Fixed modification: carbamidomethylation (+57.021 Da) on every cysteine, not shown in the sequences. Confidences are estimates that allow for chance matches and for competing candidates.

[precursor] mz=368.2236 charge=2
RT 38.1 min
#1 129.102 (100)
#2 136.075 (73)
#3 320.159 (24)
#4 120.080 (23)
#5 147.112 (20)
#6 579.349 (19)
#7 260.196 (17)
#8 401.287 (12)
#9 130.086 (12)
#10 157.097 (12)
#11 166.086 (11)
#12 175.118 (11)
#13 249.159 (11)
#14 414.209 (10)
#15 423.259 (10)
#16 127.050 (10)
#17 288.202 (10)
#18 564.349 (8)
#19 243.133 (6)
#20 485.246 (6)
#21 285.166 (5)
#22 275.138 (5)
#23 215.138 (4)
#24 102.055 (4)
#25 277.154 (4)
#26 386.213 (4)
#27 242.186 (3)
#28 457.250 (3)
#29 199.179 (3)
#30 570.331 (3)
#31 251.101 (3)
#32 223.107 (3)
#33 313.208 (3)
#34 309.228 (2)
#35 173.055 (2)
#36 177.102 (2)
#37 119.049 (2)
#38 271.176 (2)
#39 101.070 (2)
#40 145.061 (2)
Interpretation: GVGVYLK (probable, 95%)
Elemental formula: C35H58N8O9
Matched intensity: 65%
Measured neutral mass: 734.433 Da
Order taken from the database: G1-V2, G3-V4
Fragment matches:
#1 129.102 (100) [a2]
#2 136.075 (73) [imm(Y)]
#3 320.159 (24) [int. GVY]
#4 120.080 (23) [n/a]
#5 147.112 (20) [y1]
#6 579.349 (19) [y5]
#7 260.196 (17) [y2]
#8 401.287 (12) [n/a]
#9 130.086 (12) [y1-NH3]
#10 157.097 (12) [b2]
#11 166.086 (11) [n/a]
#12 175.118 (11) [n/a]
#13 249.159 (11) [int. YL-CO]
#14 414.209 (10) [n/a]
#15 423.259 (10) [y3]
#16 127.050 (10) [n/a]
#17 288.202 (10) [n/a]
#18 564.349 (8) [n/a]
#19 243.133 (6) [n/a]
#20 485.246 (6) [n/a]
#21 285.166 (5) [n/a]
#22 275.138 (5) [n/a]
#23 215.138 (4) [n/a]
#24 102.055 (4) [n/a]
#25 277.154 (4) [int. YL]
#26 386.213 (4) [n/a]
#27 242.186 (3) [y2-H2O]
#28 457.250 (3) [n/a]
#29 199.179 (3) [n/a]
#30 570.331 (3) [n/a]
#31 251.101 (3) [n/a]
#32 223.107 (3) [n/a]
#33 313.208 (3) [n/a]
#34 309.228 (2) [n/a]
#35 173.055 (2) [n/a]
#36 177.102 (2) [n/a]
#37 119.049 (2) [n/a]
#38 271.176 (2) [n/a]
#39 101.070 (2) [n/a]
#40 145.061 (2) [n/a]

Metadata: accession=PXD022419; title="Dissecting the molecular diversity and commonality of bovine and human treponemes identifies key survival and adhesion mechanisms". Peptides were produced with trypsin as the protease. The instrument used was Q Exactive.